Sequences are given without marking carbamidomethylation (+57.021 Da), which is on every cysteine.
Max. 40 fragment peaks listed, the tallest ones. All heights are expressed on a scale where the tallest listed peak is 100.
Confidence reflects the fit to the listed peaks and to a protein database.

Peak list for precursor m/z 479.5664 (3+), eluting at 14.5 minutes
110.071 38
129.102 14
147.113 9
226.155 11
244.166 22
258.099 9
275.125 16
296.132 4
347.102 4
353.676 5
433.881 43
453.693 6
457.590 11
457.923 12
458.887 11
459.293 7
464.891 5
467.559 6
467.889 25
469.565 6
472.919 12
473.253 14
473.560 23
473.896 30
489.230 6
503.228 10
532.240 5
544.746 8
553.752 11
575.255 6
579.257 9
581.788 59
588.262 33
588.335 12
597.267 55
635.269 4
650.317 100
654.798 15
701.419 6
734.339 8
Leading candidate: HHCREWVTSPK
Confidence in the match: high, 99%
PTMs: only the fixed ones
Chemical formula: C62H93N21O17S
Theoretical neutral mass: 1435.6779 Da
Precursor mass error: -0.4 ppm
Explained intensity: 71%
Observed mass: 1435.677 Da
Residues the ladder does not order: C3-R4, E5-W6
Assigned peaks: y1 at 147.11; y2 at 244.17; y9++ at 581.79; y10++ at 650.32; y10+++ at 433.88; b2 at 275.13; b4++ at 296.13; b6++ at 453.69; b7++ at 503.23; b8++ at 553.75; b9++ at 597.27; y1-H2O at 129.10; y2-H2O at 226.16; b8-H2O++ at 544.75; b9-H2O++ at 588.26; parent-H2O+++ at 473.56; parent-NH3+++ at 473.90; imm. H at 110.07

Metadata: Conditions of this sample: run type: standard. The experiment used HCD for fragmentation. These are synthetic peptides, not a digest.